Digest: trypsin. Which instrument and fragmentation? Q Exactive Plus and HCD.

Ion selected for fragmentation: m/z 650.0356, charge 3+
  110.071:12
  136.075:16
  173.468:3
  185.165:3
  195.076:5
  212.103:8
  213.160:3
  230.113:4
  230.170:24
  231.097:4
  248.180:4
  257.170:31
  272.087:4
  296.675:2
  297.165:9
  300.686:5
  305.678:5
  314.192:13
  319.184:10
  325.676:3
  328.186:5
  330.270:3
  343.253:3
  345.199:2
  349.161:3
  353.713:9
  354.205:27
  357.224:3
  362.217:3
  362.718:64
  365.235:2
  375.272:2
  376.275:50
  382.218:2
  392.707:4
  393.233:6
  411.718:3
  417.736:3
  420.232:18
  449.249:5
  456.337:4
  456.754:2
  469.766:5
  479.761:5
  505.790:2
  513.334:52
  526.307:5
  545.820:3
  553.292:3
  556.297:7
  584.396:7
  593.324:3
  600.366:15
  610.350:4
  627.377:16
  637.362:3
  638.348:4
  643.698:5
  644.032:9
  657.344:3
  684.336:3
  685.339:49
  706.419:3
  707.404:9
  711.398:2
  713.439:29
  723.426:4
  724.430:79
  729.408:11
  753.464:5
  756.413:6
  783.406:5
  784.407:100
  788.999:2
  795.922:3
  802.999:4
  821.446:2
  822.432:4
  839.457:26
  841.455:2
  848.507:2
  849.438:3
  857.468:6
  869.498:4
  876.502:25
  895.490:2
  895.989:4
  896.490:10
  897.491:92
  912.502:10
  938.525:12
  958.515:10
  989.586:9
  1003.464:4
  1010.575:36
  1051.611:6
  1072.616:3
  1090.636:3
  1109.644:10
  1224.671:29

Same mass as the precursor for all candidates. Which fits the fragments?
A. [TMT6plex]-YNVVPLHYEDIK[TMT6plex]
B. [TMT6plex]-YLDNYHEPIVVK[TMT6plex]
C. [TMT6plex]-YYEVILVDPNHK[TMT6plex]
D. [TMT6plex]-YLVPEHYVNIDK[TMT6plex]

Answer: C, [TMT6plex]-YYEVILVDPNHK[TMT6plex]. b and y ions matched: 3 for A, 2 for B, 21 for C and 3 for D.

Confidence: very high, 99%
Labelled peaks:
110.07: Imm-H
136.08: Imm-Y
185.17: internal VI-CO
212.10: internal PN
213.16: internal VI
230.17: intact tag
257.17: y(2)^2+
305.68: y(3)-NH3^2+
314.19: y(3)^2+
328.19: internal LVD
349.16: internal PNH
354.21: y(4)-NH3^2+
362.72: y(4)^2+
365.24: a(1)
376.28: y(1)
393.23: b(1)
411.72: y(5)-NH3^2+
420.23: y(5)^2+
469.77: y(6)^2+
513.33: y(2)
526.31: y(7)^2+
556.30: b(2)
610.35: y(3)-NH3
627.38: y(3)
644.03: prec-H2O^3+
657.34: a(3)
685.34: b(3)
706.42: y(4)-H2O
707.40: y(4)-NH3
724.43: y(4)
756.41: a(4)
784.41: b(4)
821.45: y(5)-H2O
822.43: y(5)-NH3
839.46: y(5)
869.50: a(5)
897.49: b(5)
938.53: y(6)
1010.58: b(6)
1051.61: y(7)
1109.64: b(7)
1224.67: b(8)